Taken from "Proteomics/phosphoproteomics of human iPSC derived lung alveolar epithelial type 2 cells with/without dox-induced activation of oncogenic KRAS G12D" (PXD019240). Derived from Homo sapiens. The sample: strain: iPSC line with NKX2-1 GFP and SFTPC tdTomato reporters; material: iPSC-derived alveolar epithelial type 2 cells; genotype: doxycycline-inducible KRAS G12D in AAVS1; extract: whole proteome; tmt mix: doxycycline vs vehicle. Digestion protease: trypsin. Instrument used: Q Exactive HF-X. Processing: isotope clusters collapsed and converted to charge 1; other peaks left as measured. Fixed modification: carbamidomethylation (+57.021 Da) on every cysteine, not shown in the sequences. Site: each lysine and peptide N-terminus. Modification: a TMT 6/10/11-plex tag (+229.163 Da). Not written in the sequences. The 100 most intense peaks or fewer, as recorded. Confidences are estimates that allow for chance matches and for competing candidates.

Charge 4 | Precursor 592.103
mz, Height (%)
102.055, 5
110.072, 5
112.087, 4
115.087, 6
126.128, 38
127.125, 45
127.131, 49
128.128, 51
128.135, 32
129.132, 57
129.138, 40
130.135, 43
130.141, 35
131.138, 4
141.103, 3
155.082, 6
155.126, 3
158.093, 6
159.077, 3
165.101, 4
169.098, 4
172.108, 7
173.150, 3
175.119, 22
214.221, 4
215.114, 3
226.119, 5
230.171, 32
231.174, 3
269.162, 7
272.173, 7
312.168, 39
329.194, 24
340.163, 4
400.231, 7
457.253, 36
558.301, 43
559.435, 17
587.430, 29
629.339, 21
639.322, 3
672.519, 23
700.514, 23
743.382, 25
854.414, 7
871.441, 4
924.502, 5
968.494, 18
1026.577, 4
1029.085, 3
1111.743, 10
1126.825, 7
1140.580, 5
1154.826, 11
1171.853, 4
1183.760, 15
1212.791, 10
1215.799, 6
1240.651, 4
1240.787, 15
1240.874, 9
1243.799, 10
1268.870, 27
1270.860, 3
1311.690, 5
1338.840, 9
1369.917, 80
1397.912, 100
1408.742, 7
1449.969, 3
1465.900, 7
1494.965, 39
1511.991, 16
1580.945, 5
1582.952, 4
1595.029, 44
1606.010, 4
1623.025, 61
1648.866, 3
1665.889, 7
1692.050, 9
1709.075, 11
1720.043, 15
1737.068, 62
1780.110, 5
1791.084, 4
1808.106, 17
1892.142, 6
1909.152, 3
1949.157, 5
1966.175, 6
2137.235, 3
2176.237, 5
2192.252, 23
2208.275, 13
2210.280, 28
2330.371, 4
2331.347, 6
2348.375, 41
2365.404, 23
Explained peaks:
imm. E: 102.055
imm. R-NH3: 112.087
reporter ion: 126.128
reporter ion: 127.125
reporter ion: 127.131
reporter ion: 128.128
reporter ion: 128.135
reporter ion: 129.132
reporter ion: 129.138
reporter ion: 130.135
reporter ion: 130.141
reporter ion: 131.138
int AP-CO: 141.103
int PG: 155.082
y1-NH3: 158.093
int TG: 159.077
y3²⁺: 165.101
int AP: 169.098
y1: 175.119
y2-NH3: 215.114
int PQ: 226.119
intact tag: 230.171
intact tag+i: 231.174
y3-NH3: 312.168
y3: 329.194
int PQN: 340.163
y4: 400.231
y5: 457.253
y6: 558.301
a1: 559.435
b1: 587.430
y7: 629.339
a2: 672.519
b2: 700.514
y8: 743.382
y9-NH3: 854.414
y9: 871.441
y10: 968.494
a4: 1126.825
b4: 1154.826
a5: 1240.874
b5: 1268.870
a6: 1369.917
b6: 1397.912
b7: 1494.965
a8: 1595.029
b8-NH3: 1606.010
b8: 1623.025
y14-NH3: 1648.866
y14: 1665.889
a9: 1709.075
b9-NH3: 1720.043
b9: 1737.068
a10: 1780.110
b10-NH3: 1791.084
b10: 1808.106
b11-NH3: 1892.142
b11: 1909.152
b12-NH3: 1949.157
b12: 1966.175
p: 2365.404
Peptide matches:
1) KLPKNEPQNATGAPGR 0.99
Modified residues: only the fixed ones; Molecular formula: C95[13C]12H180N27[15N]3O29; Intensity explained: 81%; Bond coverage: 13 of 15; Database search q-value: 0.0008; From protein: Ras-related protein Rab-5C (RAB5C, P51148); Position in protein: 181-196; Protein's organism: Homo sapiens; Observed mass: 2364.383 Da